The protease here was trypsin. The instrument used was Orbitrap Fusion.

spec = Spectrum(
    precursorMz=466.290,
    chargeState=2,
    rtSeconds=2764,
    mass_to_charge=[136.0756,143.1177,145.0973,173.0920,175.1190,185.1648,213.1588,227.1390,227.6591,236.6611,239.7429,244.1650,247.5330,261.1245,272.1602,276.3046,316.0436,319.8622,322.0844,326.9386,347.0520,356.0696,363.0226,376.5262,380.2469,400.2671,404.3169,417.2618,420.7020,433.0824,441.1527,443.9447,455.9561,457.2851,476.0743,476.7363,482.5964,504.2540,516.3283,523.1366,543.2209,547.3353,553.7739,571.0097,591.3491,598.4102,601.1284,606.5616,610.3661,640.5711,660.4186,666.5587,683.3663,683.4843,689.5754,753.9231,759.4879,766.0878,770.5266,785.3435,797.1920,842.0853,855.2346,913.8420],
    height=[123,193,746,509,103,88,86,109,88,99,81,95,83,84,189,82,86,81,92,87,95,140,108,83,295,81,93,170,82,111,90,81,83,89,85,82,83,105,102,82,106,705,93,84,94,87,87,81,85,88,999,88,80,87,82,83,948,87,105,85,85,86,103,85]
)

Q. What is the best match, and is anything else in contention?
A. {"TAVLFRPK": 0.99}

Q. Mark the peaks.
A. y2 (244.1650) | y3 (400.2671) | y4 (547.3353) | y5 (660.4186) | y6 (759.4879) | y6 2+ (380.2469) | b2 (173.0920) | b3 (272.1602) | y2-NH3 (227.1390) | a2 (145.0973) | precursor-H2O 2+ (457.2851) | int. VL-CO (185.1648) | int. VL (213.1588) | int. LFR (417.2618) | int. VLFR (516.3283)

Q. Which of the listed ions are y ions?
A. y2, y3, y4, y5 and y6.